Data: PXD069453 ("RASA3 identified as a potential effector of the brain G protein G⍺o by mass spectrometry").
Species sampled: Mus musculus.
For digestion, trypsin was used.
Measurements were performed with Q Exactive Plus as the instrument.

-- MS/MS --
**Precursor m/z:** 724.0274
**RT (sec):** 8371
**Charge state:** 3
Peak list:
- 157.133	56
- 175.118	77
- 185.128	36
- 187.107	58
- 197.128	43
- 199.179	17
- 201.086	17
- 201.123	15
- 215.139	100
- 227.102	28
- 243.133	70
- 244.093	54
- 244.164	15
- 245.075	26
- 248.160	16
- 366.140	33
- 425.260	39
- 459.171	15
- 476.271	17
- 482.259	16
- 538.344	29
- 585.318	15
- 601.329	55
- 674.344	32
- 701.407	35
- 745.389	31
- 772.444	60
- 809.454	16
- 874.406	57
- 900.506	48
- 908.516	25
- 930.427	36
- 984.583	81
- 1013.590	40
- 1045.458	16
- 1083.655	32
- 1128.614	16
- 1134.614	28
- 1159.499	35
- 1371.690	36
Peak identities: [(175.12, "y1 +R"), (425.26, "y3 +LH"), (538.34, "y4 +I"), (701.41, "y5 +Y"), (772.44, "y6 +A"), (900.51, "y7 +Q"), (1013.59, "y8 +L"), (1128.61, "y9 +D"), (1371.69, "y11 +DQ"), (243.13, "b2 +LE"), (215.14, "a2")]
Peptide call: LEENEAIDQDLQAYILHR 99%
Molecular formula: C94H148N26O33 | Calculated mass: 2169.0702 Da | Error: -4.5 ppm | Explained intensity: 37% | Bond coverage: 10 of 17 | Protein match: Protein TANC2 (Tanc2, A2A690) | Taxon: Mus musculus | Neutral mass: 2169.060 Da | Order not fixed by the main ion series: L1-E2, E3-I7, D8-Q9, L16-H17